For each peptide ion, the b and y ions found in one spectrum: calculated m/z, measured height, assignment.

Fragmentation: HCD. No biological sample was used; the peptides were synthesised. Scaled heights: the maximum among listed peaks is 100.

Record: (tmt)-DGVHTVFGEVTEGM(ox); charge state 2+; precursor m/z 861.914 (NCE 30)
166.05:24 <y1>
223.07:42 <y2>
345.20:8 <b1>
352.12:6 <y3>
402.22:4 <b2>
453.16:19 <y4>
493.27:22 <b7^2>
501.29:20 <b3>
521.78:26 <b8^2>
552.23:4 <y5>
586.30:100 <b9^2>
635.84:30 <b10^2>
638.35:22 <b4>
686.36:11 <b11^2>
739.39:21 <b5>
750.88:9 <b12^2>
779.39:8 <b13^2>
838.46:26 <b6>
885.37:3 <y8>
985.53:12 <b7>
1042.55:5 <b8>
1171.59:17 <b9>
1270.66:10 <b10>
1371.71:2 <b11>
1500.75:2 <b12>

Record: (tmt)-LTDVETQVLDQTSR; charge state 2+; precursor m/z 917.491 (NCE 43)
175.12:34 <y1>
262.15:12 <y2>
343.25:45 <b1>
363.20:8 <y3>
444.30:10 <b2>
491.26:97 <y4>
559.33:100 <b3>
658.40:32 <b4>
719.37:9 <y6>
787.44:36 <b5>
818.44:6 <y7>
888.49:19 <b6>
1016.55:23 <b7>
1047.54:14 <y9>
1115.61:6 <b8>
1275.65:14 <y11>
1491.73:7 <y13>

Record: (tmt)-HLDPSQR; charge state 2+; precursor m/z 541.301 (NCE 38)
175.12:11 <y1>
303.18:1 <y2>
367.23:12 <b1>
480.31:6 <b2>
487.26:100 <y4>
595.34:66 <b3>
602.29:1 <y5>
715.37:2 <y6>
779.42:1 <b5>

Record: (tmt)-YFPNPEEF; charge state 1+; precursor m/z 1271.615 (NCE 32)
166.09:2 <y1>
295.13:2 <y2>
393.23:91 <b1>
424.17:1 <y3>
521.22:32 <y4>
540.30:100 <b2>
635.27:3 <y5>
637.35:6 <b3>
732.32:12 <y6>
751.40:42 <b4>
848.45:2 <b5>
879.39:7 <y7>
977.49:6 <b6>
1106.54:6 <b7>

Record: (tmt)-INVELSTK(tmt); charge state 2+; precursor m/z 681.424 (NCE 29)
343.25:98 <b1>
376.28:69 <y1>
457.30:48 <b2>
477.32:38 <y2>
556.37:43 <b3>
564.36:41 <y3>
677.44:54 <y4>
685.41:61 <b4>
798.49:37 <b5>
806.48:67 <y5>
885.52:18 <b6>
905.55:32 <y6>
986.57:12 <b7>
1019.59:100 <y7>

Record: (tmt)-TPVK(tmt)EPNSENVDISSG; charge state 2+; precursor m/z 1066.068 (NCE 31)
250.10:2 <y3>
331.22:20 <b1>
527.34:3 <b3>
656.39:3 <b8^2>
720.91:10 <b9^2>
777.93:25 <b10^2>
827.46:19 <b11^2>
884.98:100 <b12^2>
900.96:1 <y15^2>
941.52:25 <b13^2>
985.04:14 <b14^2>
1013.64:8 <b5>
1028.55:3 <b15^2>
1118.50:2 <y11>
1440.81:1 <b9>
1800.92:1 <y15>

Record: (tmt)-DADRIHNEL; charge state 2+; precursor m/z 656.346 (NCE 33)
345.20:33 <b1>
416.23:7 <b2>
469.26:24 <b6^2>
512.25:23 <y4>
526.28:32 <b7^2>
531.26:51 <b3>
590.80:100 <b8^2>
625.33:17 <y5>
687.36:12 <b4>
781.43:38 <y6>
800.45:11 <b5>
967.50:29 <y8>

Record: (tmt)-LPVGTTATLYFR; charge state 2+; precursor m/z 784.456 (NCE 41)
175.12:50 <y1>
322.19:11 <y2>
343.25:98 <b1>
440.31:10 <b2>
485.25:10 <y3>
539.38:10 <b3>
596.40:9 <b4>
598.33:9 <y4>
697.44:10 <b5>
699.38:7 <y5>
770.42:10 <y6>
798.49:8 <b6>
869.53:8 <b7>
871.47:10 <y7>
970.58:10 <b8>
972.51:6 <y8>
1029.54:30 <y9>
1083.66:4 <b9>
1128.60:14 <y10>
1225.66:100 <y11>

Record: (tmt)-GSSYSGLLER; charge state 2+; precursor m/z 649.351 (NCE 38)
175.12:100 <y1>
287.19:12 <b1>
304.16:9 <y2>
374.22:14 <b2>
417.25:6 <y3>
461.26:17 <b3>
587.35:12 <y5>
624.32:18 <b4>
711.35:16 <b5>
768.37:94 <b6>
837.45:10 <y7>
881.46:75 <b7>
924.48:7 <y8>
994.54:27 <b8>
1011.51:10 <y9>
1123.58:25 <b9>